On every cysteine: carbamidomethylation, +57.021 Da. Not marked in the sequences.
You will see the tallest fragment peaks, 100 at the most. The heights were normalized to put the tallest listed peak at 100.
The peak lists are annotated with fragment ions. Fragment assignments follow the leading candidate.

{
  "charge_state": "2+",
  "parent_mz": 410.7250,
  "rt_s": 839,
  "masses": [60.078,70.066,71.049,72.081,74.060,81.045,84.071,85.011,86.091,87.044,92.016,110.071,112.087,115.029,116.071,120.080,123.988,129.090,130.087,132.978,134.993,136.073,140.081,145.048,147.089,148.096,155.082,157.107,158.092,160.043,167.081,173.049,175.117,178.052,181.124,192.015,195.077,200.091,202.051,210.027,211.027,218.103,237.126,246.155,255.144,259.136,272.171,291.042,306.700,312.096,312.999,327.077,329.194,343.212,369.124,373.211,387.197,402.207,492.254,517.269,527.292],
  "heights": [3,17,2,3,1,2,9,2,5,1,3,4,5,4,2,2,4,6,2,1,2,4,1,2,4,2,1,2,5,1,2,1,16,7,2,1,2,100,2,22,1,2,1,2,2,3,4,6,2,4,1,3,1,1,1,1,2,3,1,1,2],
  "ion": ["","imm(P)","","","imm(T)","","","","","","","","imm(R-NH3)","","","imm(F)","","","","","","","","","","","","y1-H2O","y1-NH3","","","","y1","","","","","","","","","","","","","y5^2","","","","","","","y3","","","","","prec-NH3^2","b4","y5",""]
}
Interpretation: RFTSPGR - 0.80; or none of these - 0.20
Neutral mass: 819.435 Da

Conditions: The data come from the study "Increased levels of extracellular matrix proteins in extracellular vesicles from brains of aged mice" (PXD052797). The biological source of the sample is Mus musculus. Cleavage enzyme: trypsin. Instrument | Q Exactive HF.